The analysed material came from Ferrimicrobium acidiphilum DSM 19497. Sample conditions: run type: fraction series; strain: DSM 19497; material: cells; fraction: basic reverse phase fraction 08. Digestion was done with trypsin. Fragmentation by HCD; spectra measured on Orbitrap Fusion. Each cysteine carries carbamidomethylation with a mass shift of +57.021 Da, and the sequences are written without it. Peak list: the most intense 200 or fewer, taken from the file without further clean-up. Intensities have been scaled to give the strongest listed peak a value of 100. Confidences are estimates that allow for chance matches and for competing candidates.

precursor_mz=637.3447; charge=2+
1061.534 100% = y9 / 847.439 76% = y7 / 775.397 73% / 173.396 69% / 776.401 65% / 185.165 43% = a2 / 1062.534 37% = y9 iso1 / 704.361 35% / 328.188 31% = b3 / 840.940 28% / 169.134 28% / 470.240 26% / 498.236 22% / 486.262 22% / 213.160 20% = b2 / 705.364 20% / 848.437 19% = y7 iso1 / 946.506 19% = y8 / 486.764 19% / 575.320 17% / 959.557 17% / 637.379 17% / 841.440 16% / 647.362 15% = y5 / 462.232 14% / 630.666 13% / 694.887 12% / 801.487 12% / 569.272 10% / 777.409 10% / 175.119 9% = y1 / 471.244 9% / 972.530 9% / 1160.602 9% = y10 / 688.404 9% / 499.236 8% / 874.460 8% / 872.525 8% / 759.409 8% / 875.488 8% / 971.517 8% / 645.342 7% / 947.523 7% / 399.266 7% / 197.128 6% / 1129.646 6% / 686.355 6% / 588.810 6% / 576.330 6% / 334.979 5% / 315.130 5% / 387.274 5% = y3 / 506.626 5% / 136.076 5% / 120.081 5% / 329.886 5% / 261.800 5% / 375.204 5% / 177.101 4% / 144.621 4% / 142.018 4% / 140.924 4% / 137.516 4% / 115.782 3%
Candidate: LVDVAQ(+0.98)EMIVR - 98%
PTMs: deamidation on Q6
Molecular formula: C55H96N14O18S
Bonds covered: 7 of 10
Measured neutral mass: 1272.675 Da